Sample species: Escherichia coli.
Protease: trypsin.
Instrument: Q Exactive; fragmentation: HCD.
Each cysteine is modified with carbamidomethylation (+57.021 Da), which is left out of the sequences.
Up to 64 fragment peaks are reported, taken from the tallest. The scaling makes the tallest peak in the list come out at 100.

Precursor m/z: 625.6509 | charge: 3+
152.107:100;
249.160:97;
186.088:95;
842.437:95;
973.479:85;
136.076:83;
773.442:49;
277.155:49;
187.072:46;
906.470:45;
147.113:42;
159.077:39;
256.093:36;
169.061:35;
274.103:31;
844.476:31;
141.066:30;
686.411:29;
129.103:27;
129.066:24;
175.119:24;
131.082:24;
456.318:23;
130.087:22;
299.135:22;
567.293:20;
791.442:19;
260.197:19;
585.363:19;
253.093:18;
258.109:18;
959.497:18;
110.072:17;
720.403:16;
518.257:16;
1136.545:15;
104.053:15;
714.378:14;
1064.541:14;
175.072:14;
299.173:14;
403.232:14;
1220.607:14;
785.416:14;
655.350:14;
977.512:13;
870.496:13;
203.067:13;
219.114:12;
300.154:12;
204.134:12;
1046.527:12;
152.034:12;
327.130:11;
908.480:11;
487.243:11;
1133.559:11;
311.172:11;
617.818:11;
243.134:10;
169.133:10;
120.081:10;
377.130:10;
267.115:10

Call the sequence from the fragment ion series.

The precursor at m/z 625.6509, charge 3+, has a neutral mass of 1873.931 Da.

y ladder, starting at 19.018 for water plus a proton, read from the C-terminus:
y1 147.113: +128.095 = K
y2 260.197: +113.084 = L/I
y(n) 456.318: +196.121 = possibly P + V (order not shown)
y(n) 585.363: +129.045 = E
y(n) 686.411: +101.048 = T
y(n) 773.442: +87.031 = S
y(n) 844.476: +71.034 = A
y(n) 959.497: +115.021 = D
y(n) 1046.527: +87.030 = S
y(n) 1133.559: +87.032 = S
y(n) 1220.607: +87.048 = S
From the last y ion to the whole peptide (MH+): 654.33 = a gap, left open

b series, N-terminal end first, starting from the mass of a proton (1.007):
b2 186.088: +185.081 = possibly A + N, or G + Q (order not shown)
b3 299.173: +113.085 = L/I
b(n) 655.350: +356.177 = a gap, left open

What the steps support is <gap 185.081>L<gap 356.177>SSSDASTE<gap 196.121>LK; they leave the rest open. Each L may be isoleucine.

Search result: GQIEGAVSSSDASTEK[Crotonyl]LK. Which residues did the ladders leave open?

- GQ: calculated 185.080, observed 185.081
- EGAV: calculated 356.170, observed 356.177
- K[Crotonyl]: calculated 196.121, observed 196.121
The peptide's calculated mass is 1873.927 Da.

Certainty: 99%
Explained peaks: 129.103 [y1-H2O], 130.087 [y1-NH3], 147.113 [y1], 169.061 [b2-NH3], 186.088 [b2], 256.093 [SDA-H2O internal], 258.109 [EGA internal], 260.197 [y2], 274.103 [SDA internal], 299.173 [b3], 300.154 [IEG internal], 377.130 [SSSD internal], 456.318 [y3], 567.293 [y10++], 585.363 [y4], 655.350 [b7], 686.411 [y5], 773.442 [y6], 844.476 [y7], 959.497 [y8], 1046.527 [y9], 1133.559 [y10], 1220.607 [y11]